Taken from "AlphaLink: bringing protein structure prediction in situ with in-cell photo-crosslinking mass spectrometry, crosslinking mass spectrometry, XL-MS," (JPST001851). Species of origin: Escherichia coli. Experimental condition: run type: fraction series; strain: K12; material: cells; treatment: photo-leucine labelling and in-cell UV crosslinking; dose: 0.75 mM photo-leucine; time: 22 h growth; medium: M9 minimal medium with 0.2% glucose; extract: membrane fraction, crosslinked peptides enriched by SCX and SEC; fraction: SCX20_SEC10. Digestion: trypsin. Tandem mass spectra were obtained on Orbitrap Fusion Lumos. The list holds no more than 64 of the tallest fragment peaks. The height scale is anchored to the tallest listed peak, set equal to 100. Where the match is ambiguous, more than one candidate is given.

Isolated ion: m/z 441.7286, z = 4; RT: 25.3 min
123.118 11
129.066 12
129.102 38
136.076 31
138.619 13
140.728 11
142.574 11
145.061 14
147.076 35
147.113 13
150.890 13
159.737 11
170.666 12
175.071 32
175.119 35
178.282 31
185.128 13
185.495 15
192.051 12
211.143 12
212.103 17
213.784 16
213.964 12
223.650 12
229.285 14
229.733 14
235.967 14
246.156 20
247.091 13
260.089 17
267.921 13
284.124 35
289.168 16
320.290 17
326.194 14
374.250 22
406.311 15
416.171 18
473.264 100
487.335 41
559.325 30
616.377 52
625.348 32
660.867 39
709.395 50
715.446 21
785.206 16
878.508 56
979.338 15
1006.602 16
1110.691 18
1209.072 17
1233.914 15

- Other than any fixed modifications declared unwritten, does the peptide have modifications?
  No, nothing to report.

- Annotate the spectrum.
  * 473.264 = y12³⁺
* 878.508 = y7
* 616.377 = y5
* 709.395 = y12²⁺
* 487.335 = y4
* 660.867 = y11²⁺
* 175.119 = y1
* 147.076 = a2
* 284.124 = int. DPA
* 625.348 = y10²⁺
* 175.071 = b2
* 136.076 = imm(Y)
* 559.325 = y9-NH3²⁺
* 374.250 = y3
* 715.446 = y6
* 246.156 = y2
* 260.089 = int. SGD
* 1006.602 = y8
* 145.061 = int. SG

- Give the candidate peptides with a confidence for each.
  * SSGDPADQKYVELKAR (prob. 99%)

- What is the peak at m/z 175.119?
  What appears at m/z 175.119 is y1, namely the last residue (R), charge 1+.